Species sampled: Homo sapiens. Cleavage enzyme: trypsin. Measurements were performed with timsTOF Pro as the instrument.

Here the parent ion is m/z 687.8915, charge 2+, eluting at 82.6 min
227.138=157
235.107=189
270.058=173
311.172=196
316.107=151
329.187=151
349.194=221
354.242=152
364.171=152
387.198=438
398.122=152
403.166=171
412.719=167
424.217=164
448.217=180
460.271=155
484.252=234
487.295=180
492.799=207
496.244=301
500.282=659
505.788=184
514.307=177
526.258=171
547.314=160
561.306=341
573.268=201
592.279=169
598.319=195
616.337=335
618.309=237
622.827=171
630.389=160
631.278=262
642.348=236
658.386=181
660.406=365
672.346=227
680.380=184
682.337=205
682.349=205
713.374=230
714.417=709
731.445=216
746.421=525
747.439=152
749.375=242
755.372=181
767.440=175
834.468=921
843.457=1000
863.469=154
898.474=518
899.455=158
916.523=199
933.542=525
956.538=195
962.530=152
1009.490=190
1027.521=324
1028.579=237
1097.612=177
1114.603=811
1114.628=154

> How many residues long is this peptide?
12 residues long.

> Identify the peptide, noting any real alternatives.
FISALETILPDR (prob. 99%)

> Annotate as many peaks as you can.
387.198  y3
500.282  y4
714.417  y6
843.457  y7
956.538  y8
1114.603  y10
349.194  y6-NH3^2
514.307  b5-H2O

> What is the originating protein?
Ral GTPase-activating protein subunit beta (RALGAPB, Q86X10), residues 585 to 596.

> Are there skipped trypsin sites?
No, none.